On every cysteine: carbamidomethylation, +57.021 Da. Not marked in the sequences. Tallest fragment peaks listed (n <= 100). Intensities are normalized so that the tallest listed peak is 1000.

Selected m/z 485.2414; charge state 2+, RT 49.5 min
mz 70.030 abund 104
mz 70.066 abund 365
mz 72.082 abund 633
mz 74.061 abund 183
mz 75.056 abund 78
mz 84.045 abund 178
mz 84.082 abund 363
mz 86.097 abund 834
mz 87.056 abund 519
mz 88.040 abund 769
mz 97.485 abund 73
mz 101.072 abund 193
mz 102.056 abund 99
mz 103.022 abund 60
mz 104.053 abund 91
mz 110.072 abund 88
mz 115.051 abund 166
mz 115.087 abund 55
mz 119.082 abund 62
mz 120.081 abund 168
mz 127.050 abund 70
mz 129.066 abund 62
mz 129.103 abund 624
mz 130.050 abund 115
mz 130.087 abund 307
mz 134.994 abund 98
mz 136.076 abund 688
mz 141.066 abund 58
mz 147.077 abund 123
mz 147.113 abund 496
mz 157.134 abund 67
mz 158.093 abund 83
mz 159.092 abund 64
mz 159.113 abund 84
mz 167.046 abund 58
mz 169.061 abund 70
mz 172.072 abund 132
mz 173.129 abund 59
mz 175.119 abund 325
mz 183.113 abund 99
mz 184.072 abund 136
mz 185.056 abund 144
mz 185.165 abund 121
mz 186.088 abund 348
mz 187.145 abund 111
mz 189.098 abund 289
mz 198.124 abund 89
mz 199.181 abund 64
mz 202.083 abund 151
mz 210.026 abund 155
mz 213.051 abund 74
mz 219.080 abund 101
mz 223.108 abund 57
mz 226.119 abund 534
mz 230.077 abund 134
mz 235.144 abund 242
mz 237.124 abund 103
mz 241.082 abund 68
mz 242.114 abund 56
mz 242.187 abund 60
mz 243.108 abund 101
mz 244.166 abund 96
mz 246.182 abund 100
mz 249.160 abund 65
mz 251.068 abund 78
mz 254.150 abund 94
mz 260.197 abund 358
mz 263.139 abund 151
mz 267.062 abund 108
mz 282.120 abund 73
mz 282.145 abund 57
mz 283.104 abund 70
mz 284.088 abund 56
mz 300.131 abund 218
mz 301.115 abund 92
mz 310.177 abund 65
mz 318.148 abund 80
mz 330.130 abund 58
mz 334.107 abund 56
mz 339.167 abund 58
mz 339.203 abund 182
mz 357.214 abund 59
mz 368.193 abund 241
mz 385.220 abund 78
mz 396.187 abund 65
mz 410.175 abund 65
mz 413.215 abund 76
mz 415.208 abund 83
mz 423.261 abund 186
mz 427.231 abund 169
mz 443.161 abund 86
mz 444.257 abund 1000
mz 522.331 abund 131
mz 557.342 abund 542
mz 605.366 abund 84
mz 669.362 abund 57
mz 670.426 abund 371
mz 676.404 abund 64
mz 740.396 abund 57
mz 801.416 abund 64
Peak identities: 147.113 -> y1; 260.197 -> y2; 423.261 -> y3; 522.331 -> y4; 669.362 -> y5; 740.396 -> y6; 230.077 -> b2; 301.115 -> b3; 129.103 -> y1-H2O; 130.087 -> y1-NH3; 242.187 -> y2-H2O; 605.366 -> y5-CH4SO; 676.404 -> y6-CH4SO; 213.051 -> b2-NH3; 283.104 -> b3-H2O; 284.088 -> b3-NH3; 87.056 -> a1; 202.083 -> a2; 318.148 -> int AM(+15.99)V; 334.107 -> int DAM(+15.99); 410.175 -> int M(+15.99)VY; 72.082 -> immonium V; 84.082 -> immonium K-NH3; 86.097 -> immonium L/I; 88.040 -> immonium D; 104.053 -> immonium M; 136.076 -> immonium Y
First choice: NDAM(+15.99)VYLK (0.50); NDAM(+15.99)VYIK (0.50)
I/L variants: identical fragment masses.
Precursor neutral mass: 968.468 Da
Probable second peptide in the scan: GGGQIIPTAR (2+), giving 115.051 -> b2; 172.072 -> b3; 175.119 -> y1; 300.131 -> b4; 413.215 -> b5; 444.257 -> y4; 557.342 -> y5; 670.426 -> y6

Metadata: Proteins were proteolysed with trypsin. Fragmentation: HCD; instrument: Q Exactive.